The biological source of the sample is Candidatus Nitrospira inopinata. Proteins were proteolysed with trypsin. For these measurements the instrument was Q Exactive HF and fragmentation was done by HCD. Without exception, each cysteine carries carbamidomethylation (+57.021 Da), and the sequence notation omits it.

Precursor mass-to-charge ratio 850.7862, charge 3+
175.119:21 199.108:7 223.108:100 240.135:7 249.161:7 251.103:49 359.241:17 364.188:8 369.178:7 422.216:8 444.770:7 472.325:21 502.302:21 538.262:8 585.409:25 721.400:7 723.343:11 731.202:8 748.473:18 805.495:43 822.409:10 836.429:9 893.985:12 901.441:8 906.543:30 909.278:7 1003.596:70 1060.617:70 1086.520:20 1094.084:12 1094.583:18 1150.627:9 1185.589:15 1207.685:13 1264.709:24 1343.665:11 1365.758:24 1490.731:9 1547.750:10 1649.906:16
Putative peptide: SYISDVVHGQVTGFGPTGYLLALR
Probability: 0.99
PTMs: none; Elemental formula: C117H180N30O34; Theoretical neutral mass: 2549.3278 Da; Mass error: +3.5 ppm; Bond coverage: 17 of 23; Species: Candidatus Nitrospira; Observed mass: 2549.337 Da; Residues whose order the peaks leave open: S1-Y2, S4-V7, G9-Q10, A22-L23
Fragment annotation:
175.119: y1 +R
359.241: y3 +AL
472.325: y4 +L
585.409: y5 +L
748.473: y6 +Y
805.495: y7 +G
906.543: y8 +T
1003.596: y9 +P
502.302: y9++
1060.617: y10 +G
1207.685: y11 +F
1264.709: y12 +G
1365.758: y13 +T
1649.906: y16 +GQV
893.985: y17++ +H
1094.084: y21++
1150.627: y22++ +I
251.103: b2 +SY
364.188: b3 +I
901.441: b8
1086.520: b10 +GQ
1185.589: b11 +V
1343.665: b13 +TG
1490.731: b14 +F
1547.750: b15 +G
444.770: y8-H2O++
223.108: a2
199.108: int PT
422.216: int VHGQ
1094.583: y21++ 13C